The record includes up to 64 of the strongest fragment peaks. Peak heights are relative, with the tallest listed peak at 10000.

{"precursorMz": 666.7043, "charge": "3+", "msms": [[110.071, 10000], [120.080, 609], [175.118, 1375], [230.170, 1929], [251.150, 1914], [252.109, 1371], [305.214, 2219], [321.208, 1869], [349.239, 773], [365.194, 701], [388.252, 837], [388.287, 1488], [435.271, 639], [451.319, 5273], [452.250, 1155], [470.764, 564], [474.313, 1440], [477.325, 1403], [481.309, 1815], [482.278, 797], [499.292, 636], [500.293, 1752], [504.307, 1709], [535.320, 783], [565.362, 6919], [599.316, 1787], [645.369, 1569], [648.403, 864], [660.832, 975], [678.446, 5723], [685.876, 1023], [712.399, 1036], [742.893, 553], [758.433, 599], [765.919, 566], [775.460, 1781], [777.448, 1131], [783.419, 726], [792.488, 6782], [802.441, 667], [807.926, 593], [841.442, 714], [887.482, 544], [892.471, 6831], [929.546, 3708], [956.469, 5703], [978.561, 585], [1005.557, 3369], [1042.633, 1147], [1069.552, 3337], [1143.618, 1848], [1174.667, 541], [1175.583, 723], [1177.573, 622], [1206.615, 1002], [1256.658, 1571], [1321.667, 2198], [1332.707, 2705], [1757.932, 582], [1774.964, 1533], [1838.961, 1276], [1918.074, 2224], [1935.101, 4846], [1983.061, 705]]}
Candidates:
1. [TMTpro]-M[Oxidation]FIEDLHNLNK[TMTpro]	99%
Modifications: a TMTpro tag on the N-terminus, oxidation on M1 and a TMTpro tag on K11 | Molecular formula: C77[13C]14H146N18[15N]4O25S | Theoretical neutral mass: 1997.0901 Da | Precursor mass error: +0.5 ppm | Explained intensity: 64% | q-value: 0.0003 | Protein match: Large ribosomal subunit protein mL51 (Mrpl51, Q9CPY1) | Location: 102-112 | Observed mass: 1997.091 Da
Assignments: 451.319 (y1+), 565.362 (y2+), 678.446 (y3+), 792.488 (y4+), 929.546 (y5+), 1042.633 (y6+), 452.250 (b1+), 599.316 (b2+), 712.399 (b3+), 841.442 (b4+), 956.469 (b5+), 1069.552 (b6+), 1206.615 (b7+), 660.832 (b8++), 775.460 (y4-NH3+), 535.320 (b2-CH4SO+), 648.403 (b3-CH4SO+), 777.448 (b4-CH4SO+), 892.471 (b5-CH4SO+), 1005.557 (b6-CH4SO+), 1256.658 (b8-CH4SO+), 645.369 (precursor-CH4SO+++), 251.150 (internal LH), 252.109 (internal HN), 365.194 (internal LHN), 110.071 (imm H), 120.080 (imm F), 305.214 (cleaved tag)

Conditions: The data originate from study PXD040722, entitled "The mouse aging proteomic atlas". Source organism: Mus musculus. Experimental condition: strain: C57BL/6J; genotype: wild type; mixed in run: ages 6, 15, 24 and 30 months. The protein sample was treated with trypsin for digestion. Instrument of acquisition: Orbitrap Fusion Lumos.